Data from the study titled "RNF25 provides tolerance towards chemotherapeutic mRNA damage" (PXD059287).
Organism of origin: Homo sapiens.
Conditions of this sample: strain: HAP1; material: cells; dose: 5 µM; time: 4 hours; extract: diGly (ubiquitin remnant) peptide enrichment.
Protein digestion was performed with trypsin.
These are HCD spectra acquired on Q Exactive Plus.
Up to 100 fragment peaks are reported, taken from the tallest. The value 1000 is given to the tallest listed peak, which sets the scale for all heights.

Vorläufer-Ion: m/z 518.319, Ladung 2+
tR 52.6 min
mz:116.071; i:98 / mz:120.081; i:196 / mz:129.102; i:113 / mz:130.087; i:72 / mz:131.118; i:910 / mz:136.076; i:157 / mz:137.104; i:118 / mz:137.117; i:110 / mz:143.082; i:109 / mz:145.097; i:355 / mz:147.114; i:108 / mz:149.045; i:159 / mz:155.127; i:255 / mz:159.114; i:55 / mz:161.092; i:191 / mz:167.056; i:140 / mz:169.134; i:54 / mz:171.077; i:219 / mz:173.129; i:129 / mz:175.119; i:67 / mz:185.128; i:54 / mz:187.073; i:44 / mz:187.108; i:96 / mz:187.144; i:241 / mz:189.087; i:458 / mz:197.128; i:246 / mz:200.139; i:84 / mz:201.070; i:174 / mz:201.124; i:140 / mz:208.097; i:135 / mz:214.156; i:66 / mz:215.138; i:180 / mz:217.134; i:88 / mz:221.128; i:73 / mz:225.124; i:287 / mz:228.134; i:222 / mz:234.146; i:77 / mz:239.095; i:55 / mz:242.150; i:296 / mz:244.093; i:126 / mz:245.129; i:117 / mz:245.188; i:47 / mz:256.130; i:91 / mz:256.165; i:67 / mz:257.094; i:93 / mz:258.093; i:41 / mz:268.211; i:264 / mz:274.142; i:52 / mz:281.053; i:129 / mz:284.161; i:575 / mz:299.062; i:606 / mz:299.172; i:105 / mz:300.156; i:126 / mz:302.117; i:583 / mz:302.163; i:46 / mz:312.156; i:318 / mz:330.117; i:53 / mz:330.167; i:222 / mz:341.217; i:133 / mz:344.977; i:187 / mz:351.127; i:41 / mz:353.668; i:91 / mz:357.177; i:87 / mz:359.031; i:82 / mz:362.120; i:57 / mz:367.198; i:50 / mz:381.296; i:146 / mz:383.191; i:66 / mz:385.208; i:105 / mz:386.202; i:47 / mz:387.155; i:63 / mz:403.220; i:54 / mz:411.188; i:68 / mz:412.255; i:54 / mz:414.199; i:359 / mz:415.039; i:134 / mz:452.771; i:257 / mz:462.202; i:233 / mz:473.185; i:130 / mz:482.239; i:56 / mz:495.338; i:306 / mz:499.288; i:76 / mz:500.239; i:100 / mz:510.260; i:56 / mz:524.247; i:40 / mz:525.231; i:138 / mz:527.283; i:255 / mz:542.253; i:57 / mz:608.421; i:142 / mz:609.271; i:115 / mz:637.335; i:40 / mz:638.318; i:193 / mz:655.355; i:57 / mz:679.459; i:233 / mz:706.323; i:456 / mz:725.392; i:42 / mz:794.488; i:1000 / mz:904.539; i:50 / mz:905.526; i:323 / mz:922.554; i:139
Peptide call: LQDAINILK[+8.0142]
Match probability: 99%
Next best: none in contention
Modified residues: a heavy SILAC label on K9
From protein: Leucine-rich PPR motif-containing protein, mitochondrial (LRPPRC, P42704)
Organism: Homo sapiens
Fragment assignments:
  137.12 y1-18
  155.13 y1
  214.16 a2
  225.12 b2-17
  242.15 b2
  268.21 y2
  299.17 int AIN
  300.16 int DAI
  341.22 int INI
  357.18 b3
  381.30 y3
  411.19 b4-17
  412.26 int AINI
  414.20 int DAIN
  452.77 y8-18^2
  495.34 y4
  608.42 y5
  637.34 b6-18
  638.32 b6-17
  679.46 y6
  794.49 y7
  904.54 y8-18
  905.53 y8-17
  922.55 y8